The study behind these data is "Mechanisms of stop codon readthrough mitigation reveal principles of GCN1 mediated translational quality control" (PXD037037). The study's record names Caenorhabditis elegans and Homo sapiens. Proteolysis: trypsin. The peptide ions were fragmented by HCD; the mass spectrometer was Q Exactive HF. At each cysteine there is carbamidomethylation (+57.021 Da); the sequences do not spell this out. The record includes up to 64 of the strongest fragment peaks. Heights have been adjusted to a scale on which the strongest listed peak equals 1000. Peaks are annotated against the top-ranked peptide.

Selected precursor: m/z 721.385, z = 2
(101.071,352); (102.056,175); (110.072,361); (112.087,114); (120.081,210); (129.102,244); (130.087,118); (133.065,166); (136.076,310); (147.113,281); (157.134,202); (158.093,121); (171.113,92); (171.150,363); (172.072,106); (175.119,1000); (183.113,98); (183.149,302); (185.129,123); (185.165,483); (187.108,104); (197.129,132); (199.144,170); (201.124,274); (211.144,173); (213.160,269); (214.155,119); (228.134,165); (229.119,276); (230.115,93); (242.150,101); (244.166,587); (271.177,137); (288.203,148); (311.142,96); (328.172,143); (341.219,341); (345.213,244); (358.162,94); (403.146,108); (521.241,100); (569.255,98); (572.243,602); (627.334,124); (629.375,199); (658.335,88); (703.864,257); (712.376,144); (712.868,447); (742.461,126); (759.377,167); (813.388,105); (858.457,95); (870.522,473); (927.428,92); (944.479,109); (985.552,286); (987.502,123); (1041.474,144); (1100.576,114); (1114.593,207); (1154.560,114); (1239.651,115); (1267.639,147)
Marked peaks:
175.119,y1
288.203,y2
629.375,y5
742.461,y6
870.522,y7
985.552,y8
1114.593,y9
172.072,b2
328.172,b3
572.243,b5
813.388,b7
927.428,b8
1041.474,b9
521.241,b9^2
1154.560,b10
1267.639,b11
158.093,y1-NH3
271.177,y2-NH3
627.334,y10-NH3^2
311.142,b3-NH3
1239.651,a11
712.376,parent-H2O^2
712.868,parent-NH3^2
341.219,NLL internal
101.071,Q immonium
102.056,E immonium
112.087,R-NH3 immonium
Likeliest peptide: GNREDQINNLLR
Probability correct: 0.90
Mods: none
Formula: C58H100N22O21
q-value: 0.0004
Protein match: Large ribosomal subunit protein uL30 (rpl-7, O01802)
Location: 230-241
Termini: one end was not made by the enzyme